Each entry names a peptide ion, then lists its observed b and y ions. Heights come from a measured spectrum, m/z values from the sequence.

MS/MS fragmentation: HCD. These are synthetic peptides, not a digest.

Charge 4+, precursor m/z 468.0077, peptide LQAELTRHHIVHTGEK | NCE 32
[147.113, 22] [y1]
[242.150, 28] [b2]
[276.155, 5] [y2]
[286.145, 5] [y5++]
[313.187, 2] [b3]
[333.177, 11] [y3]
[392.222, 6] [y7++]
[434.225, 28] [y4]
[460.751, 27] [y8++]
[476.600, 11] [y12+++]
[519.615, 16] [y13+++]
[529.281, 11] [y9++]
[543.294, 100] [y14+++]
[543.794, 8] [b9++]
[571.283, 32] [y5]
[574.973, 5] [b15+++]
[585.980, 9] [y15+++]
[607.331, 7] [y10++]
[657.855, 21] [y11++]
[670.352, 46] [y6]
[714.397, 36] [y12++]
[778.918, 28] [y13++]
[783.436, 26] [y7]
[814.437, 9] [y14++]
[920.495, 5] [y8]
[949.521, 5] [b8]

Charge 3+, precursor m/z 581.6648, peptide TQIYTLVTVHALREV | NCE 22
[118.086, 2] [y1]
[202.119, 2] [y3++]
[230.114, 51] [b2]
[343.198, 14] [b3]
[362.709, 1] [y6++]
[403.230, 1] [y3]
[462.767, 3] [y8++]
[506.261, 1] [b4]
[512.301, 4] [y9++]
[516.314, 1] [y4]
[568.843, 5] [y10++]
[587.351, 2] [y5]
[619.367, 17] [y11++]
[700.898, 54] [y12++]
[724.410, 4] [y6]
[748.933, 2] [b13++]
[757.440, 100] [y13++]
[813.454, 2] [b14++]
[821.470, 1] [y14++]
[823.478, 1] [y7]
[924.526, 2] [y8]
[1023.595, 1] [y9]

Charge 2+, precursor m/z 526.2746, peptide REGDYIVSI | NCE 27
[132.102, 19] [y1]
[219.134, 84] [y2]
[311.135, 1] [b5++]
[318.202, 6] [y3]
[367.677, 6] [b6++]
[417.211, 4] [b7++]
[458.199, 8] [b4]
[460.727, 6] [b8++]
[621.263, 32] [b5]
[734.347, 91] [b6]
[833.415, 100] [b7]
[920.447, 19] [b8]

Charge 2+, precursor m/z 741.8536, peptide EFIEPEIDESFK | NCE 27
[147.113, 1] [y1]
[277.118, 39] [b2]
[294.181, 1] [y2]
[381.213, 4] [y3]
[390.202, 12] [b3]
[434.208, 1] [y7++]
[482.735, 31] [y8++]
[510.256, 5] [y4]
[519.245, 6] [b4]
[547.256, 1] [y9++]
[603.798, 1] [y10++]
[616.298, 1] [b5]
[625.283, 9] [y5]
[677.332, 1] [y11++]
[738.367, 7] [y6]
[858.424, 1] [b7]
[867.409, 4] [y7]
[964.462, 100] [y8]
[1093.505, 23] [y9]
[1189.526, 1] [b10]
[1206.589, 12] [y10]
[1353.657, 1] [y11]

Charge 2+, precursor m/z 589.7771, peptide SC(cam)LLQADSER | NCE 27
[175.119, 5] [y1]
[248.070, 81] [b2]
[304.162, 2] [y2]
[353.162, 2] [y6++]
[361.154, 75] [b3]
[391.194, 15] [y3]
[409.704, 1] [y7++]
[466.246, 3] [y8++]
[474.238, 15] [b4]
[506.221, 19] [y4]
[546.261, 5] [y9++]
[577.258, 59] [y5]
[602.297, 3] [b5]
[673.334, 3] [b6]
[705.316, 100] [y6]
[818.400, 91] [y7]
[931.484, 69] [y8]
[1091.515, 1] [y9]

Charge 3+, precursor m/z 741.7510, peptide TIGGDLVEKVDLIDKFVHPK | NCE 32
[147.113, 12] [y1]
[215.139, 33] [b2]
[244.166, 34] [y2]
[272.160, 3] [b3]
[381.224, 13] [y3]
[480.293, 4] [y4]
[548.829, 4] [y9++]
[719.924, 8] [y12++]
[755.456, 13] [y6]
[784.446, 6] [y13++]
[833.980, 15] [y14++]
[870.483, 15] [y7]
[890.522, 9] [y15++]
[976.546, 9] [y17++]
[983.567, 6] [y8]
[990.544, 8] [b18++]
[1005.057, 100] [y18++]
[1096.651, 4] [y9]
[1127.594, 6] [b11]
[1211.678, 10] [y10]
[1310.747, 10] [y11]

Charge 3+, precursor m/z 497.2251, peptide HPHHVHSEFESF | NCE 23
[166.086, 82] [y1]
[235.119, 22] [b2]
[253.118, 48] [y2]
[416.702, 2] [b7++]
[481.223, 11] [b8++]
[491.219, 36] [y8++]
[554.757, 19] [b9++]
[608.305, 2] [b5]
[619.279, 100] [b10++]
[662.794, 70] [b11++]
[745.364, 2] [b6]

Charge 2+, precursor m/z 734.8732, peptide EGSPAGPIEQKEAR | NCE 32
[175.119, 4] [y1]
[187.071, 4] [b2]
[246.156, 19] [y2]
[274.103, 6] [b3]
[371.156, 1] [b4]
[375.199, 6] [y3]
[437.243, 1] [y7++]
[442.193, 3] [b5]
[485.769, 14] [y8++]
[499.215, 3] [b6]
[503.294, 6] [y4]
[514.280, 38] [y9++]
[549.799, 10] [y10++]
[598.325, 100] [y11++]
[631.352, 14] [y5]
[641.841, 12] [y12++]
[670.352, 5] [y13++]
[709.352, 1] [b8]
[760.395, 19] [y6]
[838.394, 1] [b9]
[873.479, 5] [y7]
[970.532, 44] [y8]
[1027.553, 52] [y9]
[1098.590, 22] [y10]
[1195.643, 17] [y11]
[1223.590, 1] [b12]
[1282.675, 1] [y12]

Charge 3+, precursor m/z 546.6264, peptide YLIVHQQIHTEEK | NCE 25
[147.113, 2] [y1]
[276.155, 5] [y2]
[277.155, 25] [b2]
[322.156, 1] [y5++]
[390.239, 5] [b3]
[405.198, 1] [y3]
[441.745, 1] [b7++]
[489.307, 1] [b4]
[506.246, 3] [y4]
[506.757, 2] [y8++]
[566.817, 2] [b9++]
[575.286, 30] [y9++]
[624.820, 37] [y10++]
[626.366, 1] [b5]
[643.305, 4] [y5]
[681.362, 100] [y11++]
[681.862, 43] [b11++]
[737.904, 23] [y12++]
[746.383, 5] [b12++]
[756.389, 1] [y6]
[882.483, 1] [b7]
[884.447, 2] [y7]
[995.567, 1] [b8]
[1012.506, 3] [y8]
[1149.565, 1] [y9]

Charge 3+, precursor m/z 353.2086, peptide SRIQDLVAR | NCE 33
[175.119, 78] [y1]
[244.140, 38] [b2]
[246.156, 69] [y2]
[345.224, 92] [y3]
[357.224, 17] [b3]
[458.309, 21] [y4]
[485.283, 18] [b4]
[573.336, 8] [y5]
[600.310, 100] [b5]

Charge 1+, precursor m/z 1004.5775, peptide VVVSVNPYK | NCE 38
[147.113, 26] [y1]
[199.144, 100] [b2]
[298.213, 32] [b3]
[310.176, 51] [y2]
[385.245, 20] [b4]
[407.229, 78] [y3]
[521.272, 22] [y4]